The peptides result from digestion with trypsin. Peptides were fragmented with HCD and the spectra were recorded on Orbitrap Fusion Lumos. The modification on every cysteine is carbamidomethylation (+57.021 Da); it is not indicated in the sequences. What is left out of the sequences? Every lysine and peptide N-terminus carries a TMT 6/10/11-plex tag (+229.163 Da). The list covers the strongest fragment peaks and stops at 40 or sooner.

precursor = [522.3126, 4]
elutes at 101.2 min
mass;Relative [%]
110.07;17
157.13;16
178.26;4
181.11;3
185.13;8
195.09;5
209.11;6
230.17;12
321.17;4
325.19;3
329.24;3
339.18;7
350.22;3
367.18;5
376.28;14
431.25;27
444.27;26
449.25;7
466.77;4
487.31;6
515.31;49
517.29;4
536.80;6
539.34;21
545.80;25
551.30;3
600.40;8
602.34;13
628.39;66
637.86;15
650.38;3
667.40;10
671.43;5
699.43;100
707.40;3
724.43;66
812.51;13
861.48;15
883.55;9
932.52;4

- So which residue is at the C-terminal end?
  K (lysine).

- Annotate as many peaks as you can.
    376.28 y1 +K
  539.34 y2 +Y
  667.40 y3 +Q
  724.43 y4 +G
  861.48 y5 +H
  431.25 y5²⁺
  932.52 y6 +A
  466.77 y6²⁺
  517.29 y7²⁺ +T
  545.80 y8²⁺ +G
  602.34 y9²⁺ +I
  637.86 y10²⁺ +A
  329.24 b1 +V
  444.27 b2 +D
  515.31 b3 +A
  628.39 b4 +L
  699.43 b5 +A
  812.51 b6 +I
  883.55 b7 +A
  650.38 y3-NH3
  707.40 y4-NH3
  536.80 y8-H2O²⁺
  487.31 a3
  600.40 a4
  671.43 a5
  157.13 int. AL-CO
  181.11 int. AH-CO
  185.13 int. AL
  195.09 int. HG
  209.11 int. AH
  367.18 int. GTAH
  110.07 imm(H)
  230.17 tag ion

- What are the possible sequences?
  VDALAIAIGTAHGQYK - 99%

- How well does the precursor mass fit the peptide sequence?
  The error is +10.8 ppm, given a calculated m/z of 522.3070.

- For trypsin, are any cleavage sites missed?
  The peptide contains none.

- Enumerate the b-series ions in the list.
  b1, b2, b3, b4, b5, b6 and b7.